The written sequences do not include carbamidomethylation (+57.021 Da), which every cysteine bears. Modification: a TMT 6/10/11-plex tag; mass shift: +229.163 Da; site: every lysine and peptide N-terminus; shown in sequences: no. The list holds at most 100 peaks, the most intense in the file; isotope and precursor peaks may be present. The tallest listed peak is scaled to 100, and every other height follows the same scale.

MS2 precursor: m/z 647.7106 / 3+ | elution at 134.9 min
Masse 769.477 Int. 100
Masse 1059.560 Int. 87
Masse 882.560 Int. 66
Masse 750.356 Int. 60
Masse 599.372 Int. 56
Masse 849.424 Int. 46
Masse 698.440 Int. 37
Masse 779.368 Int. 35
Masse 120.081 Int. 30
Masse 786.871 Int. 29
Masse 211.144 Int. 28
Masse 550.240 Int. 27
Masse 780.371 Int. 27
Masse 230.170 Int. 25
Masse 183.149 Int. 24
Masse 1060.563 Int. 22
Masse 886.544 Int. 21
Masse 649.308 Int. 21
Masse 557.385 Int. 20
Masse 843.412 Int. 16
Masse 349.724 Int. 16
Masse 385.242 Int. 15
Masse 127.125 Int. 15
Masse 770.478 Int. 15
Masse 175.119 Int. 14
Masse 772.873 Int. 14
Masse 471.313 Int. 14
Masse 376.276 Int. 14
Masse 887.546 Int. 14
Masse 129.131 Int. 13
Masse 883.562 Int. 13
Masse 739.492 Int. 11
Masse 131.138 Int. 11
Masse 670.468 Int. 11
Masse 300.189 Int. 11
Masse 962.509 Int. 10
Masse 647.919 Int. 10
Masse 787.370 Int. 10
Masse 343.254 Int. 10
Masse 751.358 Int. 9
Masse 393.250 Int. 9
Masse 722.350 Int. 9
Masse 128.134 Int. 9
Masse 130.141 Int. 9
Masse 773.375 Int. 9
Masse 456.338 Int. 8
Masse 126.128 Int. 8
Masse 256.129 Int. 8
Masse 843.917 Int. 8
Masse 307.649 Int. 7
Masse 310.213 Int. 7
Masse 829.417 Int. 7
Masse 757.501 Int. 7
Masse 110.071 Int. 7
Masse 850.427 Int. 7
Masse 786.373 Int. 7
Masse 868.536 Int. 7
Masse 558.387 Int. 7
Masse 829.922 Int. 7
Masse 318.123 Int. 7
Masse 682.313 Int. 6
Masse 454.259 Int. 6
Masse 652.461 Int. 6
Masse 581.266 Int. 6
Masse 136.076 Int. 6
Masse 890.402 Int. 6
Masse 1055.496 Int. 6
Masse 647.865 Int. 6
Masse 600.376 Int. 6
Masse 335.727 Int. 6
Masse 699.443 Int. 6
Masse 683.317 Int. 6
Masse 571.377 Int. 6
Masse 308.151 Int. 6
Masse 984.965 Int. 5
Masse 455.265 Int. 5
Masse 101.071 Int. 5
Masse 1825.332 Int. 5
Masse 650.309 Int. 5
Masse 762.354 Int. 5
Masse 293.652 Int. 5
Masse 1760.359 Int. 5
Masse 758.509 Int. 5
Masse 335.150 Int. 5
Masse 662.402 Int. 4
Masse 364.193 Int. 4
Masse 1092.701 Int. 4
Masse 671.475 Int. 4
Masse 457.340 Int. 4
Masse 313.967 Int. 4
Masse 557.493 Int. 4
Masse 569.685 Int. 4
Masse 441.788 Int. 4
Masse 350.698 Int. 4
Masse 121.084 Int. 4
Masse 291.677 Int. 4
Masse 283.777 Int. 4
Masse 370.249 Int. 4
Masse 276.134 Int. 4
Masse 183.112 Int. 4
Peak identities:
m/z 175.119: y1 +R
m/z 335.150: y2 +C
m/z 550.240: y4 +SQ
m/z 750.356: y6 +TV
m/z 849.424: y7 +V
m/z 962.509: y8 +L
m/z 1059.560: y9 +P
m/z 343.254: b1 +L
m/z 471.313: b2 +Q
m/z 599.372: b3 +Q
m/z 698.440: b4 +V
m/z 769.477: b5 +A
m/z 882.560: b6 +L
m/z 1092.701: b8 +PL
m/z 318.123: y2-NH3
m/z 571.377: a3
m/z 183.149: LP-CO internal
m/z 211.144: LP internal
m/z 300.189: VTV internal
m/z 310.213: PLV internal
m/z 101.071: Q immonium
m/z 230.170: tag ion
m/z 126.128: tag reporter
m/z 127.125: tag reporter
m/z 128.134: tag reporter
m/z 129.131: tag reporter
m/z 130.141: tag reporter
m/z 131.138: tag reporter
m/z 600.376: b3 isotope
m/z 699.443: b4 isotope
m/z 751.358: y6 isotope
m/z 770.478: b5 isotope
m/z 850.427: y7 isotope
m/z 883.562: b6 isotope
m/z 1060.563: y9 isotope
Proposed peptide: LQQVALPLVTVSQCR (prob. 0.99)
Mods: only the fixed ones
Elemental formula: C82[13C]4H150N23[15N]O24S
Precursor mass error: +1.0 ppm
Matched intensity: 57%
Backbone bonds with an ion: 12 of 14
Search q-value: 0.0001
Protein match: Peptidase S1 domain-containing protein (A0ABI7W6D9)
Location: 75-89
Protein's organism: Felis catus
Order not fixed by the main ion series: T10-V11, S12-Q13

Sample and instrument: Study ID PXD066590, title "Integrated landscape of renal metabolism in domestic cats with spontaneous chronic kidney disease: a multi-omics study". Origin (species): Felis catus. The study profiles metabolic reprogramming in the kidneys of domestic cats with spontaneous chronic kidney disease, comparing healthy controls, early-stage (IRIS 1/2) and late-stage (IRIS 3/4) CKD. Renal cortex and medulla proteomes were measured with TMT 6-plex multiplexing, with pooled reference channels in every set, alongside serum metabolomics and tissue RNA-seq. Recorded for this sample: material: kidney medulla. Protease for the digest: trypsin. The spectra were recorded on Orbitrap Fusion Lumos.